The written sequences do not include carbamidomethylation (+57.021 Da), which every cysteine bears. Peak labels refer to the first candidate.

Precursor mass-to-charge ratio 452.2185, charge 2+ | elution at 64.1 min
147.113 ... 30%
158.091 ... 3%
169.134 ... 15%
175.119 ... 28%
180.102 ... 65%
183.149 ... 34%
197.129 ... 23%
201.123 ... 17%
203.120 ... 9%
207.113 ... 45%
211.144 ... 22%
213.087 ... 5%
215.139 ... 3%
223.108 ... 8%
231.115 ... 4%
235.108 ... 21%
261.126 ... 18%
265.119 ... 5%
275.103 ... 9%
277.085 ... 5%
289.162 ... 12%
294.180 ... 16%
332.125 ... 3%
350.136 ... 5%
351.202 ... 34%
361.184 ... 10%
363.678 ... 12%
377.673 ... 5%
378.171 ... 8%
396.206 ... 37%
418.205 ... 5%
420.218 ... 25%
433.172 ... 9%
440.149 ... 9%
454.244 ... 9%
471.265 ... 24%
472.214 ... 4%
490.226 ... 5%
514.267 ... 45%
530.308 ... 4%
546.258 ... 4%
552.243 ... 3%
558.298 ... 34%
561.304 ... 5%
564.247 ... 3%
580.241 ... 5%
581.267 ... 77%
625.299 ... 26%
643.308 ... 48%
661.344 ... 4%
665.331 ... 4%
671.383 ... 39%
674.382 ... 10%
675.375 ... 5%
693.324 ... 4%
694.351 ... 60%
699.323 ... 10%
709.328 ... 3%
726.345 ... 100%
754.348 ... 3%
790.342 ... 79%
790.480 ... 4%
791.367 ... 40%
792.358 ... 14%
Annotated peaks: y1 +K 147.113, y2 +F 294.180, y3 +G 351.202, y4 +Y 514.267, y5 +E 643.308, y6 +M[+15.9949] 790.342, b2 +IM[+15.9949] 261.126, y5-18 625.299, y6-64 726.345, b2-64 197.129, b5-64 546.258, b6-64 693.324, parent-64^2 420.218, int(EYG-18) 332.125, int(EYG) 350.136, int(M[+15.9949]EY) 440.149
Top hit: IM[+15.9949]EYGFK
Certainty: 99%
Modifications: oxidation on M2; Molecular formula: C42H62N8O12S; Mass error: +1.8 ppm; Explained intensity: 38%; Cleavages seen: 6 of 6; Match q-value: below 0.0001; Protein match: DNA-directed RNA polymerase subunit beta' (rpoC, Q6MJ10); Position in protein: 611-617; Observed mass: 902.422 Da; Residues whose order the peaks leave open: none

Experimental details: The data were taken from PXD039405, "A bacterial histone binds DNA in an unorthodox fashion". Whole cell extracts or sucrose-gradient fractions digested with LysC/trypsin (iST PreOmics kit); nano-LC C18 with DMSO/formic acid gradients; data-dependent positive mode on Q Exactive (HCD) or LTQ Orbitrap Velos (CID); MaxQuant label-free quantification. Recorded for this sample: organism: Bdellovibrio bacteriovorus; material: cells; extract: whole cell extract; method: Q Exactive, HCD, 120 min gradient. The digest was prepared with trypsin. Peptides were fragmented with HCD.